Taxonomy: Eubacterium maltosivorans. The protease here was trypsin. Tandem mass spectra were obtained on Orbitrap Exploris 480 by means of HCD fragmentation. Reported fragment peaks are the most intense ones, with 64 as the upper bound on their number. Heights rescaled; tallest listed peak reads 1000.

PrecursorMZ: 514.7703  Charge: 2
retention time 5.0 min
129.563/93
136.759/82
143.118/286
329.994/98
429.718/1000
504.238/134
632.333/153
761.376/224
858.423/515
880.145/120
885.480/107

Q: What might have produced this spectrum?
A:
1. GIPEKAEER | 0.99

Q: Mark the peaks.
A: {"y7++": 429.718, "y7": 858.423, "a2": 143.118, "y6": 761.376, "y5": 632.333, "y4": 504.238}

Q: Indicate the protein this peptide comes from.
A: Methionine synthase (CPZ25_018550, A0A4P9CC20), residues 442 to 450.

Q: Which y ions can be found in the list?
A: y4, y5, y6 and y7.

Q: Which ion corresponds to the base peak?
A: The peak at m/z 429.718 is assigned to y7++, which represents the last 7 residues (PEKAEER), charge 2+.

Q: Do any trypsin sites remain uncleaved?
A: 1 in total, after K5.